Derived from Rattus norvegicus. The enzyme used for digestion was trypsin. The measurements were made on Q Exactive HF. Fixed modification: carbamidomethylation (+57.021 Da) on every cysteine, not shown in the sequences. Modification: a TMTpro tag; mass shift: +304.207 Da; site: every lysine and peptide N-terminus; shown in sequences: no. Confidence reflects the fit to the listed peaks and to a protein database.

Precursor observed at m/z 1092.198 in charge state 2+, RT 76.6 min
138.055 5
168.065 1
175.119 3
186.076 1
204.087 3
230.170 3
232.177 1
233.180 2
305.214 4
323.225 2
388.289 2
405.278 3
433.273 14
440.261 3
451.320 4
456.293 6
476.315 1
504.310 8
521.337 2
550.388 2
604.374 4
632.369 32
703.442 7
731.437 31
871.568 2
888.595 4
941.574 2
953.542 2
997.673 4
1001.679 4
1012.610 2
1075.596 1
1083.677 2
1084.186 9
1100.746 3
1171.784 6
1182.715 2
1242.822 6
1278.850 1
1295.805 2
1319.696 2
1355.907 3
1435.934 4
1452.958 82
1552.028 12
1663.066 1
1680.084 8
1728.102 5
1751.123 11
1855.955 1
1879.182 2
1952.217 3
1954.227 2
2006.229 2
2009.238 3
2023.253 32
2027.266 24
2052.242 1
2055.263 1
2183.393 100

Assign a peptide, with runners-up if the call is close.
QAQVPLAAVIKPLAR
Assignment confidence: very high, 99%

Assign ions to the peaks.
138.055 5 unknown
168.065 1 unknown
175.119 3 y1
186.076 1 unknown
204.087 3 unknown
230.170 3 unknown
232.177 1 unknown
233.180 2 unknown
305.214 4 intact tag
323.225 2 unknown
388.289 2 unknown
405.278 3 a1
433.273 14 b1
440.261 3 unknown
451.320 4 unknown
456.293 6 y4
476.315 1 a2
504.310 8 b2
521.337 2 unknown
550.388 2 unknown
604.374 4 a3
632.369 32 b3
703.442 7 a4
731.437 31 b4
871.568 2 y5-NH3
888.595 4 y5
941.574 2 b6
953.542 2 unknown
997.673 4 unknown
1001.679 4 y6
1012.610 2 b7
1075.596 1 unknown
1083.677 2 prec-NH3²⁺
1084.186 9 unknown
1100.746 3 y7
1171.784 6 y8
1182.715 2 b9
1242.822 6 y9
1278.850 1 unknown
1295.805 2 b10
1319.696 2 unknown
1355.907 3 y10
1435.934 4 y11-NH3
1452.958 82 y11
1552.028 12 y12
1663.066 1 y13-NH3
1680.084 8 y13
1728.102 5 b11
1751.123 11 y14
1855.955 1 unknown
1879.182 2 unknown
1952.217 3 unknown
1954.227 2 unknown
2006.229 2 unknown
2009.238 3 unknown
2023.253 32 unknown
2027.266 24 unknown
2052.242 1 unknown
2055.263 1 unknown
2183.393 100 prec

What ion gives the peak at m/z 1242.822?
The ion at m/z 1242.822 is y9, corresponding to the last 9 residues (AAVIKPLAR), charge 1+.

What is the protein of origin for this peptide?
SEC24 homolog C, COPII coat complex component (Sec24c, A0A0G2K626), residues 414 to 428.